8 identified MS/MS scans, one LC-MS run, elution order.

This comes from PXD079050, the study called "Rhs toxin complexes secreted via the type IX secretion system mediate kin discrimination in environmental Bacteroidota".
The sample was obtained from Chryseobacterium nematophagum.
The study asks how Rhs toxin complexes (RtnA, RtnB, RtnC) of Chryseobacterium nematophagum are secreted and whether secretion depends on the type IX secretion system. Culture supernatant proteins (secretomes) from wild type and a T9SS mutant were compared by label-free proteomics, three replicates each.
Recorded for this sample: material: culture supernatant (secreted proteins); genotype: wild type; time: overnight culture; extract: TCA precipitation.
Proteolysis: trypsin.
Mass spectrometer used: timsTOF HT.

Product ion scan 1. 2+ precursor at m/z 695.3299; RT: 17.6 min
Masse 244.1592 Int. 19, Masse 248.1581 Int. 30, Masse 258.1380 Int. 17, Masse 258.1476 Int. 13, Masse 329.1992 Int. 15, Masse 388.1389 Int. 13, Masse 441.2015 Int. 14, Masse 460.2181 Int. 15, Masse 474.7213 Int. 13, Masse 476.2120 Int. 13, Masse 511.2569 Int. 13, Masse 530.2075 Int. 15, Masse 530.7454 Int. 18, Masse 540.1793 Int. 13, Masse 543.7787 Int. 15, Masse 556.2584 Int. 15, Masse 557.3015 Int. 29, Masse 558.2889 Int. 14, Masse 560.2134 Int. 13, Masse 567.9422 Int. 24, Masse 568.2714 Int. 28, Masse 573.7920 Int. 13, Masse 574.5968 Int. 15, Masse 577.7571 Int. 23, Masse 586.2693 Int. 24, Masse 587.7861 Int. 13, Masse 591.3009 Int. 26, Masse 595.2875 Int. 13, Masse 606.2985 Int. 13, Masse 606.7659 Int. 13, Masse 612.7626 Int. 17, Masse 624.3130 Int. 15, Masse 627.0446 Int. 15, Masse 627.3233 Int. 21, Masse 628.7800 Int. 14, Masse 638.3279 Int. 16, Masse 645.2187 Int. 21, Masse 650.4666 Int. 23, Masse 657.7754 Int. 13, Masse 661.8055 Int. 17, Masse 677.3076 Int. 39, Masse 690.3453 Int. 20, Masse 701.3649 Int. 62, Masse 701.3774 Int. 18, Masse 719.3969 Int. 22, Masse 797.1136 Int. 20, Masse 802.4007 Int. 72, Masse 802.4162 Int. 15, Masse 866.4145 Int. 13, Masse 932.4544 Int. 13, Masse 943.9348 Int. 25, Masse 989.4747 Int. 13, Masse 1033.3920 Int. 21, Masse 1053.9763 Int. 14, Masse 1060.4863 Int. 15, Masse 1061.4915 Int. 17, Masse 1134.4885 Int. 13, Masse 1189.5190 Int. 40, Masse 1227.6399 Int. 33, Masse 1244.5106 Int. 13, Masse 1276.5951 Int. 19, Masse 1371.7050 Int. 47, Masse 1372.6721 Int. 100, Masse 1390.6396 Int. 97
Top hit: ISEEETSQQNPK
Certainty: 0.90
Also possible: -
Calculated mass: 1388.6420 Da
Matched intensity: 14%
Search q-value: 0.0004
Residues the ladder does not order: I1-S2, T6-K12
Peak identities:
  441.2015 b4-H2O
  530.7454 y9^2
  586.2693 y10-H2O^2
  802.4007 y7
  1060.4863 y9
  1061.4915 y9+i
  1189.5190 y10

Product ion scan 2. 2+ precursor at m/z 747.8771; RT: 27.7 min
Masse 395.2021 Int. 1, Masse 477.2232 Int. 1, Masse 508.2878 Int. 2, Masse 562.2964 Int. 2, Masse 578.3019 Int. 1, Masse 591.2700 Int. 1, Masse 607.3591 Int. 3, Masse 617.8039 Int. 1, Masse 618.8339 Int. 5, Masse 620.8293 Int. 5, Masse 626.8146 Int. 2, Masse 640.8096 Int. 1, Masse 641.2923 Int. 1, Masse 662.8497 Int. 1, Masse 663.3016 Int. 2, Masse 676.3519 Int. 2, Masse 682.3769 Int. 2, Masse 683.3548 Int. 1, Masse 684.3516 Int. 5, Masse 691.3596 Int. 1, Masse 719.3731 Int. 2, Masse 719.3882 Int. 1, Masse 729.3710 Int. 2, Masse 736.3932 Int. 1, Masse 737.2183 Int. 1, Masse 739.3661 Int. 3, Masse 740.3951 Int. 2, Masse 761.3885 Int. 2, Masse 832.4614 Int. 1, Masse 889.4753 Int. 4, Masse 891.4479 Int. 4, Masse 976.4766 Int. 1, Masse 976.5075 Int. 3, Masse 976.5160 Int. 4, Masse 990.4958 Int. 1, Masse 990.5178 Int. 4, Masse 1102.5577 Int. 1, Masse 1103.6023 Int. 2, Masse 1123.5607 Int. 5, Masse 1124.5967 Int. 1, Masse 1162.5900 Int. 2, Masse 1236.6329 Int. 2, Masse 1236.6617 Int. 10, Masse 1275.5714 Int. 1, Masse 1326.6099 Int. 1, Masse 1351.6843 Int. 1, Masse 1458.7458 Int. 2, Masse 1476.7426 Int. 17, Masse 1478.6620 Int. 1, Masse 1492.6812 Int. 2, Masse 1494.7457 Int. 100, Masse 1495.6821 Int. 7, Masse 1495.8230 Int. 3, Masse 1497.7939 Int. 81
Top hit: EEIFSGIKNNSEK
Certainty: 0.90
Also possible: -
Calculated mass: 1493.7362 Da
Matched intensity: 45%
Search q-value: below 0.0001
Residues the ladder does not order: N10-K13
Peak identities:
  477.2232 y4
  562.2964 y10^2
  591.2700 y5
  618.8339 y11^2
  663.3016 b6
  683.3548 y12^2
  719.3731 y6
  739.3661 precursor-NH3^2
  832.4614 y7
  889.4753 y8
  976.5075 y9
  1123.5607 y10
  1236.6617 y11
  1494.7457 precursor

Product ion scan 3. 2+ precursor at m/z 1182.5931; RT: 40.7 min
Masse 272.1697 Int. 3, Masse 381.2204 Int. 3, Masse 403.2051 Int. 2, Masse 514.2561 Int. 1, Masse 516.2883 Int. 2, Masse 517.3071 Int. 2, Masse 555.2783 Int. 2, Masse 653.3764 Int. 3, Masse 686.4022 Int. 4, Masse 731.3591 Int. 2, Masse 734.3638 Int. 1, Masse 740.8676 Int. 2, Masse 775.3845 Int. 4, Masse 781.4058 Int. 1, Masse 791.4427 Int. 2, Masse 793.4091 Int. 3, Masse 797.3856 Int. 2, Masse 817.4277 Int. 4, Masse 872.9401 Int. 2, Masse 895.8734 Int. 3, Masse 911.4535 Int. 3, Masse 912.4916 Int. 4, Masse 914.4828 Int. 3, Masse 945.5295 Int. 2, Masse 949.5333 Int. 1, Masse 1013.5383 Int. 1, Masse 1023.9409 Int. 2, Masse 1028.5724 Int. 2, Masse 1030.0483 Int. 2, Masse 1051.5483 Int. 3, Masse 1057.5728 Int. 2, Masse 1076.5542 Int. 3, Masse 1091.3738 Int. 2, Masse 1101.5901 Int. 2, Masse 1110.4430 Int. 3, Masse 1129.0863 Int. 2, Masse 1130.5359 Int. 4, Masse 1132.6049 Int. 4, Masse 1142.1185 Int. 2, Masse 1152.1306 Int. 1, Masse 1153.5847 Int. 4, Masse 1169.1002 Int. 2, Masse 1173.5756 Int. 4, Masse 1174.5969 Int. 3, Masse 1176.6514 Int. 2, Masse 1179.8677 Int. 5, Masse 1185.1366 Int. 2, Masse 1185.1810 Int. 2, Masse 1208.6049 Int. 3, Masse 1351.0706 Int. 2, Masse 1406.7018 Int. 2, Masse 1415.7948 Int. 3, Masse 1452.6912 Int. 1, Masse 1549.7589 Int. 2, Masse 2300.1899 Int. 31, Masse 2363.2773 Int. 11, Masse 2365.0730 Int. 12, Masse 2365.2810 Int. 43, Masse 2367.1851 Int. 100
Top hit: STLEITATKM(ox)DGSTPEGIIMPR
Certainty: 0.90
Also possible: -
Calculated mass: 2363.1712 Da
Matched intensity: 10%
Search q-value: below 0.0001
Residues the ladder does not order: S1-T8, M10-S13, G17-I18, P21-R22
Peak identities:
  272.1697 y2
  403.2051 y3
  516.2883 y4
  686.4022 y6
  775.3845 b15^2
  817.4277 b8
  912.4916 y8
  945.5295 b9
  1013.5383 y9
  1173.5756 precursor-H2O^2
  1452.6912 b14
  1549.7589 b15

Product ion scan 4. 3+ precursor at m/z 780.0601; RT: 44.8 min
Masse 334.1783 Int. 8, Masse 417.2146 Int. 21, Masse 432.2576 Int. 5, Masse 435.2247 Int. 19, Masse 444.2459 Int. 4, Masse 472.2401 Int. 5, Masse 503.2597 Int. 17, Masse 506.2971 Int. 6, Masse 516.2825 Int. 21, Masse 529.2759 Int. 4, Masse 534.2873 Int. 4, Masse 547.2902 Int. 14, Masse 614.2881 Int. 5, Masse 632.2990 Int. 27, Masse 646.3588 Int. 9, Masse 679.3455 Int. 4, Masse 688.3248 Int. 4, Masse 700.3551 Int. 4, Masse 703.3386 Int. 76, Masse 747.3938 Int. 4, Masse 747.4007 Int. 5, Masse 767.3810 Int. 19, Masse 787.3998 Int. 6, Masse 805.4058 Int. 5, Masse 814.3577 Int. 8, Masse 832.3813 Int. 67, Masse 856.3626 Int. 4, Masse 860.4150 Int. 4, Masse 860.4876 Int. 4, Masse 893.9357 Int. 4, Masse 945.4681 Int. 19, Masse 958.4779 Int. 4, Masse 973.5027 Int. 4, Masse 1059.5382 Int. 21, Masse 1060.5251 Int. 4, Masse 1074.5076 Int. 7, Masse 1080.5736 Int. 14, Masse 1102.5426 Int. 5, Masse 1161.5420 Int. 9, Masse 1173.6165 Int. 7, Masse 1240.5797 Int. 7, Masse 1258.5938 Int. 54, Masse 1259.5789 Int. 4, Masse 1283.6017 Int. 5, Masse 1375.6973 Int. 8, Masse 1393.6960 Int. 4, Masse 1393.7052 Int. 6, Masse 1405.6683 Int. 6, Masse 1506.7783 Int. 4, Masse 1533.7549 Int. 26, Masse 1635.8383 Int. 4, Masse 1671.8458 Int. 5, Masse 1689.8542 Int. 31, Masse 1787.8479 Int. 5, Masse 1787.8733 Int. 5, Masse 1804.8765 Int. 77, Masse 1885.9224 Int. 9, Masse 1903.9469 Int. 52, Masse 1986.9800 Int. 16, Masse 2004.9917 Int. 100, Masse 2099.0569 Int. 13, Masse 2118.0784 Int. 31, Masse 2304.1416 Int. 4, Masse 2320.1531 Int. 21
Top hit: GYLTVDGVKFPSEIEAEGNGQK
Certainty: 0.99
Also possible: -
Calculated mass: 2337.1489 Da
Matched intensity: 84%
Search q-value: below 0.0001
Residues the ladder does not order: G1-Y2, G7-V8, G18-K22
Peak identities:
  334.1783 b3
  417.2146 b4-H2O
  435.2247 b4
  503.2597 y5
  506.2971 a5
  516.2825 b5-H2O
  534.2873 b5
  614.2881 y6-H2O
  632.2990 y6
  688.3248 b7-H2O
  703.3386 y7
  767.3810 y14^2
  787.3998 b8-H2O
  805.4058 b8
  832.3813 y8
  893.9357 y17-H2O^2
  945.4681 y9
  1059.5382 y20^2
  1074.5076 y10
  1080.5736 b10
  1161.5420 y11
  1240.5797 y12-H2O
  1258.5938 y12
  1375.6973 b13-H2O
  1393.6960 b13
  1405.6683 y13
  1506.7783 b14
  1533.7549 y14
  1635.8383 b15
  1671.8458 y16-H2O
  1689.8542 y16
  1787.8479 y17-NH3
  1804.8765 y17
  1885.9224 y18-H2O
  1903.9469 y18
  1986.9800 y19-H2O
  2004.9917 y19
  2118.0784 y20

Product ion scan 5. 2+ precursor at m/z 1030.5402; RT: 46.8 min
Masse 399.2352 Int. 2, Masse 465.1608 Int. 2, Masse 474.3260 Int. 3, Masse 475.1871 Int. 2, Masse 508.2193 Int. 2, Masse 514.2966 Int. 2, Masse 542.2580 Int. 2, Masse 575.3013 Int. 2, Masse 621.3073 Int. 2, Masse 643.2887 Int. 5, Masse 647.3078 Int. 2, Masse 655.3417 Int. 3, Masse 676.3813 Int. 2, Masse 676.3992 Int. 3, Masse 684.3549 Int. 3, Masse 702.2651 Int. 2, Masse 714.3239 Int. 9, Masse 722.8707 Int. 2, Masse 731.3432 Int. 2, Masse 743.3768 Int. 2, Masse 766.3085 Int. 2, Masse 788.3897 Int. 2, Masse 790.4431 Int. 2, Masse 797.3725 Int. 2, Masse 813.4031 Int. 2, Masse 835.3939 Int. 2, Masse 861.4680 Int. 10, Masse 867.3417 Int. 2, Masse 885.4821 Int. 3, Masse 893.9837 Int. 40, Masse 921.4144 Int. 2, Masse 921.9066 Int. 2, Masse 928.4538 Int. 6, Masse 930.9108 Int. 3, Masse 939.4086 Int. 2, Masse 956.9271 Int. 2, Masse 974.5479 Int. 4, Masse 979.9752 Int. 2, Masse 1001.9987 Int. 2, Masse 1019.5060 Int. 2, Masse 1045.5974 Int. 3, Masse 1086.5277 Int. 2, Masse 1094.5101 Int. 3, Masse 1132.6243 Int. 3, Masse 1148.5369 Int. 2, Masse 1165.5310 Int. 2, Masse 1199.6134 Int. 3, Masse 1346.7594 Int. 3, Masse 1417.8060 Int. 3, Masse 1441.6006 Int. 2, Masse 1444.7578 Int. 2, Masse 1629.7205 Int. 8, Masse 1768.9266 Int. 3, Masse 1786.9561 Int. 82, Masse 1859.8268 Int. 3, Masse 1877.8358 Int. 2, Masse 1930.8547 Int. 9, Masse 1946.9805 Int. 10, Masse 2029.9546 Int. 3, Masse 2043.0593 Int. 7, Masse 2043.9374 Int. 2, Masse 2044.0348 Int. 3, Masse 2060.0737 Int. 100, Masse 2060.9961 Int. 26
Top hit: IC(cam)PGSQATLSAIANSDTIIK
Certainty: 0.99
Also possible: -
Calculated mass: 2059.0620 Da
Matched intensity: 69%
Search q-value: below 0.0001
Residues the ladder does not order: P3-Q6, T8-L9, S15-D16, T17-K20
Peak identities:
  474.3260 y4
  514.2966 y10-H2O^2
  542.2580 PGSQAT internal
  643.2887 b6
  676.3813 y6
  714.3239 b7
  790.4431 y7
  797.3725 b8-H2O
  861.4680 y8
  885.4821 y18-NH3^2
  893.9837 y18^2
  928.4538 b9
  974.5479 y9
  1045.5974 y10
  1086.5277 b11
  1132.6243 y11
  1199.6134 b12
  1346.7594 y13
  1417.8060 y14
  1768.9266 y18-H2O
  1786.9561 y18
  1946.9805 y19
  2060.0737 precursor

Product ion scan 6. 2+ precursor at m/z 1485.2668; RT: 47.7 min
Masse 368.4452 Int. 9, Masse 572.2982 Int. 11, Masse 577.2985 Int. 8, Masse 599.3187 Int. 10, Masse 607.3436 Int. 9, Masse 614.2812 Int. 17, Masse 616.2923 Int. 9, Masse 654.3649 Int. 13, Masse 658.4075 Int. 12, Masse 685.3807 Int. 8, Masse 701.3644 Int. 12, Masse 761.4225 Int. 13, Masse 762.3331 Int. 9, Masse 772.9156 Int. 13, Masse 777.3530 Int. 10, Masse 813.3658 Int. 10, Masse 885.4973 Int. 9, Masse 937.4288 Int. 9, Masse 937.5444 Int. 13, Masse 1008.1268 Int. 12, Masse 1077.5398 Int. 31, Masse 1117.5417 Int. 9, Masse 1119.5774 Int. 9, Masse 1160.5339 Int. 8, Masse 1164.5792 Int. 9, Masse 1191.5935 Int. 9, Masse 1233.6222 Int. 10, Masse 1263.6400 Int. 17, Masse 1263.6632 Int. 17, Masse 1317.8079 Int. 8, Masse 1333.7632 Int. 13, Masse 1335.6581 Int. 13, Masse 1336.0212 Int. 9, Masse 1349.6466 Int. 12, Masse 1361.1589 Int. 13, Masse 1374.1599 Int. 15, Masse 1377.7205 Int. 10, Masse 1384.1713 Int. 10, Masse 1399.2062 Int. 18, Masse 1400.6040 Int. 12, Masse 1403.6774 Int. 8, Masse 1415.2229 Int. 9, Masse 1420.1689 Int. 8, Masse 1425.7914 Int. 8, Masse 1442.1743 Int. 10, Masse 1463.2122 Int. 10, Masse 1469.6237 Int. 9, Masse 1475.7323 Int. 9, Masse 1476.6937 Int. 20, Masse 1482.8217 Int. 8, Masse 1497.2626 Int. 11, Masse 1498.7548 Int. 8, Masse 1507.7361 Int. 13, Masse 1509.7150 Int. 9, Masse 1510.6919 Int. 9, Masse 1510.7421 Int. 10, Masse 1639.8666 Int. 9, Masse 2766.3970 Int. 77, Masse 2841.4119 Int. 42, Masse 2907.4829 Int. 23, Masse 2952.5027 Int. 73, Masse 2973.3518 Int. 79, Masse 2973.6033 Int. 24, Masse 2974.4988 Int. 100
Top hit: TNLDKLAQVLTNNPDTNINIYGHTDGK
Certainty: 0.90
Also possible: -
Calculated mass: 2968.4890 Da
Matched intensity: 17%
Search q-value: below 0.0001
Residues the ladder does not order: T1-N2, L3-D4, A7-L10, T11-N13, P14-N17, I18-I20, G22-D25, G26-K27
Peak identities:
  572.2982 b5
  614.2812 y6
  685.3807 b6
  777.3530 y7
  937.4288 y17^2
  1117.5417 y10
  1263.6400 y23^2
  1377.7205 y25^2
  1403.6774 b26-NH3^2
  1425.7914 b13
  2766.3970 b25

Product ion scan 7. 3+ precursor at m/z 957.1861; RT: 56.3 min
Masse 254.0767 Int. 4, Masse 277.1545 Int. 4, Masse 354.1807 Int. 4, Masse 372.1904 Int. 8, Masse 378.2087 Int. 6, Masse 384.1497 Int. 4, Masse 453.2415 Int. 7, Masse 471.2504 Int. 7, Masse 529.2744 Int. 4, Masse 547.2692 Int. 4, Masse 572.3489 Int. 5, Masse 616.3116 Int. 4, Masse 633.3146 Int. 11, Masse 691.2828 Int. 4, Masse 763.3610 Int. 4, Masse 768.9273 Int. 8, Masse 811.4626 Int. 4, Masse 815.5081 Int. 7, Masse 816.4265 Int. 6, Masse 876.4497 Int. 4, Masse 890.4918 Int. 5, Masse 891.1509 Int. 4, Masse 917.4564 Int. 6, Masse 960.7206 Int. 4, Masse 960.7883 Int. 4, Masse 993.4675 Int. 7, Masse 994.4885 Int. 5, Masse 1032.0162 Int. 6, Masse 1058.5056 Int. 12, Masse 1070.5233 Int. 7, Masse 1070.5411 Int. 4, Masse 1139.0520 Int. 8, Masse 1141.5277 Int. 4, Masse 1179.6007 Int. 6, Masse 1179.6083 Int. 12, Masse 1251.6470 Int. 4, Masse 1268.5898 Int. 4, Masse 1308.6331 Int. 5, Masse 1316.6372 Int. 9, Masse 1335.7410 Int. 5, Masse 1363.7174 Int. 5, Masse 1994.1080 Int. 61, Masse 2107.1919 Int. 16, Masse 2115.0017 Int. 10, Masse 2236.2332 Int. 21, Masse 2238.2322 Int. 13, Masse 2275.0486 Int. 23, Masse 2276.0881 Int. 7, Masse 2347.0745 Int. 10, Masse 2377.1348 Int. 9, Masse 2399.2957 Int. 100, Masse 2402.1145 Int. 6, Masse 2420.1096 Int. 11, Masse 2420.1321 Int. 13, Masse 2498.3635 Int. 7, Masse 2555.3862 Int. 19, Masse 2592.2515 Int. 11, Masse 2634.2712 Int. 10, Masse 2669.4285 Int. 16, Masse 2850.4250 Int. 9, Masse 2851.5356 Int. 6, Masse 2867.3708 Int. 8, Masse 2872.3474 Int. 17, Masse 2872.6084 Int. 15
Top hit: TVNGVYEIPVVVHVIAPTGASLGTAYNK
Certainty: 0.90
Also possible: -
Calculated mass: 2868.5385 Da
Matched intensity: 44%
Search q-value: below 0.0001
Residues the ladder does not order: T1-V2, P9-V14, I15-A16, P17-K28
Peak identities:
  354.1807 b4-H2O
  372.1904 b4
  453.2415 b5-H2O
  616.3116 b6-H2O
  763.3610 b7
  876.4497 b8
  890.4918 y18-H2O^2
  1179.6007 y12
  1363.7174 y14
  1994.1080 y20
  2107.1919 y21
  2236.2332 y22
  2399.2957 y23
  2498.3635 y24
  2555.3862 y25
  2669.4285 y26

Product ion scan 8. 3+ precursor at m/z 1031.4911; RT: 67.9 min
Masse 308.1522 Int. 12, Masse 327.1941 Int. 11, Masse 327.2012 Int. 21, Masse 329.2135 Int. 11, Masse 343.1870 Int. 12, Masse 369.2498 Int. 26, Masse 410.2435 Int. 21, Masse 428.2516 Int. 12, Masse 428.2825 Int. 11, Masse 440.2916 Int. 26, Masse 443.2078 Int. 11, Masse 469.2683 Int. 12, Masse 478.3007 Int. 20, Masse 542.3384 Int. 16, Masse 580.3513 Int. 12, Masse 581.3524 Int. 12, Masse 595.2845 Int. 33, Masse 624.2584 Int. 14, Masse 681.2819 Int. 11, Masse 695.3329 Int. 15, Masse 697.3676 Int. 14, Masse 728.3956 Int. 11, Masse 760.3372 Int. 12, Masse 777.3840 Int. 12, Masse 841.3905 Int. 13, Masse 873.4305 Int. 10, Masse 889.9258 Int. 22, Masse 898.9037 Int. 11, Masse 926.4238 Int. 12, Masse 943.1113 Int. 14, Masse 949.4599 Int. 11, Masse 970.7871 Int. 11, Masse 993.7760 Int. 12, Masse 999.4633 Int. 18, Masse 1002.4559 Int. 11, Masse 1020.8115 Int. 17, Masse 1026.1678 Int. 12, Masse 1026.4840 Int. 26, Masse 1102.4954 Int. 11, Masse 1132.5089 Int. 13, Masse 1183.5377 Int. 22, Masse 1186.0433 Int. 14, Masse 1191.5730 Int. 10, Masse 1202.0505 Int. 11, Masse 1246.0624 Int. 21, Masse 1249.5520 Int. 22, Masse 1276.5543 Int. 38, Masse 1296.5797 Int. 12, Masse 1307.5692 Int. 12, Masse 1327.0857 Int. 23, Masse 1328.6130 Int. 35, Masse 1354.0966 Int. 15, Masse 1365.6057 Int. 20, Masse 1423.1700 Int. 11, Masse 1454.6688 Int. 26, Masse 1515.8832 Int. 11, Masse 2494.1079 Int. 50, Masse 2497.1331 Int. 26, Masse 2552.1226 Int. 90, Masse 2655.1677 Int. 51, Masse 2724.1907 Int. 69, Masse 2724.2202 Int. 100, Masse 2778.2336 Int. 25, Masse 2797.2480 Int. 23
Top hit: LALAATGEYTTFHGGTVSNAMSAM(ox)VTTM(ox)AR
Certainty: 0.90
Also possible: -
Calculated mass: 3091.4413 Da
Matched intensity: 37%
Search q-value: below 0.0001
Residues the ladder does not order: L1-A2, L3-A4, G7-E8, Y9-M21, S22-A23, M24-V25, T26-R30
Peak identities:
  327.2012 ALAA internal
  369.2498 b4
  440.2916 b5
  580.3513 b7-H2O
  595.2845 y5
  841.3905 y7
  999.4633 y9
  1183.5377 y22^2
  1276.5543 y24^2
  1327.0857 y25^2
  1354.0966 y26-NH3^2
  1454.6688 y28^2
  2552.1226 y24
  2724.2202 y26
  2778.2336 y27-NH3